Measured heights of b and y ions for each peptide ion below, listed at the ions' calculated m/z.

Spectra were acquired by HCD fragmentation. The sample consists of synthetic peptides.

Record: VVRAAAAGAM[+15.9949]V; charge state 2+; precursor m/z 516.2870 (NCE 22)
118.086:2% (y1)
199.144:2% (b2)
265.122:36% (y2)
336.159:5% (y3)
348.711:2% (b8++)
355.245:3% (b3)
384.230:36% (b9++)
393.180:10% (y4)
457.747:100% (b10++)
464.217:8% (y5)
466.753:1% (y10++)
497.319:7% (b5)
535.254:5% (y6)
568.357:12% (b6)
639.394:20% (b7)
677.329:2% (y8)
696.415:10% (b8)
767.452:53% (b9)
833.430:4% (y9)
914.488:9% (b10)

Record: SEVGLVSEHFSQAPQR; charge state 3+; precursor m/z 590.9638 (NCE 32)
175.119:6% (y1)
217.082:100% (b2)
303.178:2% (y2)
316.150:8% (b3)
373.172:6% (b4)
400.230:23% (y3)
471.267:14% (y4)
485.746:26% (y8++)
486.256:14% (b5)
550.268:5% (y9++)
593.784:33% (y10++)
599.326:8% (y5)
643.318:39% (y11++)
686.358:37% (y6)
699.860:14% (y12++)
728.371:84% (y13++)
777.905:58% (y14++)
833.426:37% (y7)
970.485:22% (y8)
1099.528:8% (y9)
1186.560:20% (y10)
1285.628:3% (y11)

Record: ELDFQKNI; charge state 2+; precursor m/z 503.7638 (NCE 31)
132.102:76% (y1)
243.134:82% (b2)
246.145:34% (y2)
374.240:100% (y3)
502.298:32% (y4)
633.288:59% (b5)
649.367:30% (y5)
764.394:78% (y6)

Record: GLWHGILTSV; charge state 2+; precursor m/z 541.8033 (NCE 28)
118.086:32% (y1)
171.113:4% (b2)
205.118:100% (y2)
306.166:16% (y3)
389.224:3% (b7++)
419.250:4% (y4)
439.748:6% (b8++)
456.751:1% (y8++)
483.264:4% (b9++)
494.251:13% (b4)
551.273:16% (b5)
664.357:54% (b6)
726.414:2% (y7)
777.441:66% (b7)
878.488:34% (b8)
912.494:5% (y8)
965.520:15% (b9)

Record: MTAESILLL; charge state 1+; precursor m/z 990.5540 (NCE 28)
233.095:10% (b2)
245.186:10% (y2)
304.133:10% (b3)
358.270:4% (y3)
433.175:53% (b4)
520.207:44% (b5)
633.291:100% (b6)
746.375:82% (b7)
859.459:25% (b8)

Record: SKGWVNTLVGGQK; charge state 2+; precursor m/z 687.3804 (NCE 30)
147.113:13% (y1)
216.134:65% (b2)
273.156:13% (b3)
275.171:4% (y2)
332.193:10% (y3)
389.214:56% (y4)
459.235:18% (b4)
488.283:28% (y5)
558.303:17% (b5)
601.367:14% (y6)
614.328:1% (b12++)
643.864:22% (y12++)
672.346:5% (b6)
702.414:22% (y7)
773.394:3% (b7)
816.457:60% (y8)
886.478:7% (b8)
915.526:65% (y9)
985.547:9% (b9)
1042.568:2% (b10)
1099.589:3% (b11)
1101.605:21% (y10)
1158.627:100% (y11)
1227.648:4% (b12)